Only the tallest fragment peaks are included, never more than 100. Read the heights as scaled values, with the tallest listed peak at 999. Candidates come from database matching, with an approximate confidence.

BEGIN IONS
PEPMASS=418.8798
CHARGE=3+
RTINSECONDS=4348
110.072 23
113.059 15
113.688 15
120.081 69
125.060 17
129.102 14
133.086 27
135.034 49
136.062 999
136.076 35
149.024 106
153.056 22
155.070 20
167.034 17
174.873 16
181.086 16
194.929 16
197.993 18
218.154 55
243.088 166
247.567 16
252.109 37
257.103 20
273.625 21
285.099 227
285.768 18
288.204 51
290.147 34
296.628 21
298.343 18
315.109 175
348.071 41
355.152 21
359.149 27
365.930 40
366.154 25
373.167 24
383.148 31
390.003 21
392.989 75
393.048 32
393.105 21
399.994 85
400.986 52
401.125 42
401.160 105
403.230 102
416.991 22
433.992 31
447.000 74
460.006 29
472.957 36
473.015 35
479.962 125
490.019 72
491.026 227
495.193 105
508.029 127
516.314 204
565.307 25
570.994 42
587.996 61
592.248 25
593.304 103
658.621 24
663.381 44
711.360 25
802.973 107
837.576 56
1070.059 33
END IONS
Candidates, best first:
* NHNEPFLDRI (0.90)
Modifications: none | Mass error: +1.8 ppm | Bond coverage: 7 of 9 | Neutral mass: 1253.618 Da
Identified fragments:
516.314	y4
495.193	b4
403.230	y3
120.081	imm(F)
288.204	y2
663.381	y5
252.109	b2
592.248	b5
366.154	b3
110.072	imm(H)
296.628	b5 2+

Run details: The analysed material came from Homo sapiens. Recorded for this sample: material: primary tumor tissue (colon); clinical group: colorectal adenocarcinoma; extract: HLA class I peptides (W6/32 immunoprecipitation). Proteolytic digestion was not part of the sample preparation. MS/MS acquired on Orbitrap Ascend.